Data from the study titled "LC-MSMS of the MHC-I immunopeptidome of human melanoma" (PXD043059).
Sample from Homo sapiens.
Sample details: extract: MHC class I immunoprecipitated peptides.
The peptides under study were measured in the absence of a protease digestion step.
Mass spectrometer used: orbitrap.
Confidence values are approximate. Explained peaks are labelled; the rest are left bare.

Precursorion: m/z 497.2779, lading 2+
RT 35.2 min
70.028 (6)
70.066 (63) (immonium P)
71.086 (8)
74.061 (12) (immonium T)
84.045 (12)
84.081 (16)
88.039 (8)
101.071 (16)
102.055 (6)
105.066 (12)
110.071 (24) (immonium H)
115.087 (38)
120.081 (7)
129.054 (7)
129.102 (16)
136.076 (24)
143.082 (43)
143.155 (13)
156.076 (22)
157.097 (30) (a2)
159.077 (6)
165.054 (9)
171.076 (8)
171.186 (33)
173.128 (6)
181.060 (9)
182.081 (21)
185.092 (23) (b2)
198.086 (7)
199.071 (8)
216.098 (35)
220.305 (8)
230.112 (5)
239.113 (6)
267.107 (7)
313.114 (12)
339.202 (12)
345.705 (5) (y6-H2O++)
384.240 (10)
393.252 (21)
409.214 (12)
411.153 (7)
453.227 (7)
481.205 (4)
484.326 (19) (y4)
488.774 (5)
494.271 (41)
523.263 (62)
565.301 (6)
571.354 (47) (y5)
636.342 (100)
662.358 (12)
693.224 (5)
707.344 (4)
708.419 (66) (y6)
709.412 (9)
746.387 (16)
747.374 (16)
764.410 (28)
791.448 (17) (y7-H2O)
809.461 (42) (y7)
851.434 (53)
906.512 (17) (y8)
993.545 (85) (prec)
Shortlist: {"SPTHSPRVL": "99%"}
Modifications: none
Monoisotopic mass: 992.5403 Da
Precursor mass error: +0.9 ppm
Share of listed intensity explained: 34%
Source protein: A-kinase anchor protein 13 (AKAP13, Q12802)
Position in protein: 2398-2406
Observed mass: 992.541 Da